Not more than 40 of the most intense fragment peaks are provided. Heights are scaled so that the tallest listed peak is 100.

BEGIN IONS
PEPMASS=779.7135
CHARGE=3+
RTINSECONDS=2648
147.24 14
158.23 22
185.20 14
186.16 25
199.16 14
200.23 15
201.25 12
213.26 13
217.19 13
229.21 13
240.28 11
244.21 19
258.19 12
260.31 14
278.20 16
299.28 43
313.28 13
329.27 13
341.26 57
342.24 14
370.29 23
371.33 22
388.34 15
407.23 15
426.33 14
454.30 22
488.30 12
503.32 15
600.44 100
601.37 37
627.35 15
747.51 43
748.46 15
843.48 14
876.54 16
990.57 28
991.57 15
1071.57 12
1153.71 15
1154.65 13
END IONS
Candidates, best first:
1. NALAQESEVELYNEFPDQIK (99%)
Modifications: none
Elemental formula: C103H157N25O37
Precursor mass error: +0.6 ppm
Bonds covered: 15 of 19
Organism: Apis mellifera
Neutral mass: 2336.119 Da
Fragment ions:
| m/z | ion |
|---|---|
| 147.24 | y1 |
| 158.23 | a2 |
| 186.16 | b2 |
| 260.31 | y2 |
| 299.28 | b3 |
| 370.29 | b4 |
| 388.34 | y3 |
| 503.32 | y4 |
| 600.44 | y5 |
| 601.37 | y5+i |
| 627.35 | b6 |
| 747.51 | y6 |
| 748.46 | y6+i |
| 843.48 | b8 |
| 876.54 | y7 |
| 990.57 | y8 |
| 991.57 | y8+i |
| 1071.57 | b10 |
| 1153.71 | y9 |
| 1154.65 | y9+i |

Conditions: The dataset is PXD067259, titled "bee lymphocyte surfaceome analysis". The sample originates from Apis mellifera. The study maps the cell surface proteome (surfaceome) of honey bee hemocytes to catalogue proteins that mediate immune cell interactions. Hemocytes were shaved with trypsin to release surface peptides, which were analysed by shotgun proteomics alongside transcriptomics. Recorded for this sample: material: hemocytes; extract: cell-surface tryptic shaving peptides. The enzyme used for digestion was trypsin. Data were collected with HCD fragmentation on Orbitrap Exploris 240. Low-resolution MS/MS; allow 0.5 m/z on fragment masses.